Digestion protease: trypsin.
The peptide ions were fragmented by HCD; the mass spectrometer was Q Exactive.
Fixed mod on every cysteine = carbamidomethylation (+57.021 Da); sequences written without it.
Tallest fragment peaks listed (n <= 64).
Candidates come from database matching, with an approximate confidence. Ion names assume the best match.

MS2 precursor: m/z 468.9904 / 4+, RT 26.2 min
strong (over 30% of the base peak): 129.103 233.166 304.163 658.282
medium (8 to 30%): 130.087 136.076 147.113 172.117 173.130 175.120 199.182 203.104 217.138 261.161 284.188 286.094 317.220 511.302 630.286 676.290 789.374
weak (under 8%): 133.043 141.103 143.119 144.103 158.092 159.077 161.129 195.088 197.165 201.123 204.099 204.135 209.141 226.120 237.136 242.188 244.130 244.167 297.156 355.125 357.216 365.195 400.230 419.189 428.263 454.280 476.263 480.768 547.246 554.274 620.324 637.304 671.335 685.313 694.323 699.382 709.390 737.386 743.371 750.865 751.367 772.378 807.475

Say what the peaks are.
{"y(1)": 147.113, "y(3)": 317.220, "y(4)": 454.280, "y(5)": 511.302, "y(6)": 671.335, "y(7)": 772.378, "y(12)²⁺": 694.323, "y(13)²⁺": 750.865, "y(1)-H2O": 129.103, "y(1)-NH3": 130.087, "y(2)-H2O": 242.188, "y(12)-H2O²⁺": 685.313, "a(2)": 217.138, "imm(C(cam))": 133.043, "y(13)²⁺ M+1": 751.367}

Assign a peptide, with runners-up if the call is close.
MLKIDKDEQTCGHGLK (99%)

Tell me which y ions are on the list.
y1, y3, y4, y5, y6, y7, y12 and y13.

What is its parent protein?
Rhamnogalacturonan lyase domain-containing protein (kustd1713, Q1PZE4, Kuenenia stuttgartiensis), residues 64 to 79 (other genes whose proteins hold it: 1).